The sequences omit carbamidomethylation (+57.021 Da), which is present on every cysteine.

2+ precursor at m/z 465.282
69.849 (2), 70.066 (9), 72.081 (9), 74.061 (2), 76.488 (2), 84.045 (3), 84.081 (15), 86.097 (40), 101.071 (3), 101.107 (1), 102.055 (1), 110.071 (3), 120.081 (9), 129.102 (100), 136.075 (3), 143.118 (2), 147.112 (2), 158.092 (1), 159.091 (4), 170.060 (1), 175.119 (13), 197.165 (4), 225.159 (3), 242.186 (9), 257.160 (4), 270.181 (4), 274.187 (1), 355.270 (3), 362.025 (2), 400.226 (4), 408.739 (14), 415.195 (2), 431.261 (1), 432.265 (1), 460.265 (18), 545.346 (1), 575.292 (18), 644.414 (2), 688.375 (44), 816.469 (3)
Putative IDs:
  LKIDWVR 0.99
Elemental formula: C44H72N12O10
Intensity explained: 57%
Backbone bonds with an ion: 6 of 6
Measured neutral mass: 928.549 Da
Order taken from the database: none
Identified fragments: y1+ at 175.119 | y2+ at 274.187 | y3+ at 460.265 | y4+ at 575.292 | y5+ at 688.375 | y6+ at 816.469 | y6++ at 408.739 | b2+ at 242.186 | b3+ at 355.270 | y1-NH3+ at 158.092 | y2-NH3+ at 257.160 | y6-NH3++ at 400.226 | b2-NH3+ at 225.159 | int IDW at 415.195 | immonium V at 72.081 | immonium K-NH3 at 84.081 | immonium L/I at 86.097 | immonium K at 101.107 | immonium W at 159.091

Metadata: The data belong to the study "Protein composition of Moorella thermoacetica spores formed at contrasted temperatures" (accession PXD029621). The material is from Moorella thermoacetica ATCC 39073. Sample details: strain: ATCC 39073; material: spores; treatment: sporulation at 55 °C; medium: meat liver agar; extract: total spore protein extract. Digest: trypsin. For these measurements the instrument was Exactive Plus and fragmentation was done by HCD.